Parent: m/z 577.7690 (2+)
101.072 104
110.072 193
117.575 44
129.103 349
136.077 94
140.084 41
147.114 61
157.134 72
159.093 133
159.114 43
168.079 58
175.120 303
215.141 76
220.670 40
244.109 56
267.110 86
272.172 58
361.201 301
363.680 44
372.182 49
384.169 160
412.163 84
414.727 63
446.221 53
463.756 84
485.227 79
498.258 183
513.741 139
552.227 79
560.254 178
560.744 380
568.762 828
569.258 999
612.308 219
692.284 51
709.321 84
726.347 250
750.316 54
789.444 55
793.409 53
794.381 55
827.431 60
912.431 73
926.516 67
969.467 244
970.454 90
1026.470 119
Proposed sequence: QGGWNNHWR
Certainty: 99%
Modifications: none
Matched intensity: 64%
Bond coverage: 8 of 8
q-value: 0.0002
Species: Acididesulfobacillus acetoxydans
Order not shown by the fragments: none
Annotation: 101.072 -> a1 | 110.072 -> imm(H) | 159.093 -> imm(W) | 168.079 -> b2-H2O | 175.120 -> y1 | 244.109 -> int. GW | 361.201 -> y2 | 363.680 -> y5(2+) | 412.163 -> b4-NH3 | 485.227 -> y7(2+) | 498.258 -> y3 | 513.741 -> y8(2+) | 568.762 -> p-H2O(2+) | 569.258 -> p-NH3(2+) | 612.308 -> y4 | 709.321 -> y5-NH3 | 726.347 -> y5 | 912.431 -> y6 | 969.467 -> y7 | 1026.470 -> y8

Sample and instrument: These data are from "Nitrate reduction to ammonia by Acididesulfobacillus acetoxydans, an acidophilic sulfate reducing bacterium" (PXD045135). This one is from Acididesulfobacillus acetoxydans. Conditions of this sample: strain: DSM 29876; material: cells; medium: anoxic basal medium with glycerol and yeast extract; time: mid-exponential phase; treatment: nitrate as electron acceptor (20 mM nitrate). The protease here was trypsin. Fragmentation: HCD; instrument: Orbitrap Exploris 480.